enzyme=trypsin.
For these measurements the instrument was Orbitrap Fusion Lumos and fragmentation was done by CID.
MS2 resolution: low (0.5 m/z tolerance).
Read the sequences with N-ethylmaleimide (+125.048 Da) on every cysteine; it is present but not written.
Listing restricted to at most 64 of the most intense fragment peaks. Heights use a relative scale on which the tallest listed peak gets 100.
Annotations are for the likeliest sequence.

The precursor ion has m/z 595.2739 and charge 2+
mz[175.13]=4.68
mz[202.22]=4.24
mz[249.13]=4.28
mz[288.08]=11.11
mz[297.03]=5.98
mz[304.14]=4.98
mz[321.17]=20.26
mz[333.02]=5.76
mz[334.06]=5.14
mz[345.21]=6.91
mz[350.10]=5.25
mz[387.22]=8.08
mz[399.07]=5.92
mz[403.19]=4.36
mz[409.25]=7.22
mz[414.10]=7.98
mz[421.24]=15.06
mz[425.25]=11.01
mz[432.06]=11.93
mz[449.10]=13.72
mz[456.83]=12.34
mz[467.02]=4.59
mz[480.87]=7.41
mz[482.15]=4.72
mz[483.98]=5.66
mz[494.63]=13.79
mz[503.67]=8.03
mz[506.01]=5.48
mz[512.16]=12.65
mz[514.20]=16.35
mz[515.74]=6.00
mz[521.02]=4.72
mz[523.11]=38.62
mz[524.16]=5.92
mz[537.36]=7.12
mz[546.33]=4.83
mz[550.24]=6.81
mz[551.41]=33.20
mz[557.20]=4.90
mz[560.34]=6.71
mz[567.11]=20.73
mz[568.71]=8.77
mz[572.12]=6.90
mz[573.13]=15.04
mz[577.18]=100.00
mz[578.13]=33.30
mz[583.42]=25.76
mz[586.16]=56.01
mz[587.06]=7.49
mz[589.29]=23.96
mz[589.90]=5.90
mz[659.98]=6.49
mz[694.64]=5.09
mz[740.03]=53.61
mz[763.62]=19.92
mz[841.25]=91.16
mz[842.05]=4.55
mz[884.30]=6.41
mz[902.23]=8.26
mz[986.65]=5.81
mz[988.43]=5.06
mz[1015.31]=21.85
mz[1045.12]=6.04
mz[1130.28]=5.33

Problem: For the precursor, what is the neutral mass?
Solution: Take the m/z, subtract 1.00728, multiply what remains by 2, and you get 1188.533 Da.

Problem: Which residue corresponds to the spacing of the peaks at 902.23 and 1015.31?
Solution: Observed difference: 113.08. Matching residue: leucine or isoleucine (L/I). Residue mass: 113.08.

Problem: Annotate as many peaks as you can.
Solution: 175.13 [y1]; 288.08 [y2]; 321.17 [a4]; 421.24 [y6++]; 425.25 [y3]; 432.06 [b5-H2O]; 494.63 [y7++]; 512.16 [y4]; 514.20 [y8-H2O++]; 523.11 [y8++]; 551.41 [y9++]; 586.16 [precursor-H2O++]; 841.25 [y6]; 842.05 [y6 M+1]; 884.30 [b8-H2O]; 902.23 [b8]; 988.43 [y7]; 1015.31 [b9]

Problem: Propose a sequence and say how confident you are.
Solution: {"SGGFTCSHLR": "99%"}

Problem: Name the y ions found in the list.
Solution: y1, y2, y3, y4, y6, y7, y8 and y9.

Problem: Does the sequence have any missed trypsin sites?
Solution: None were missed.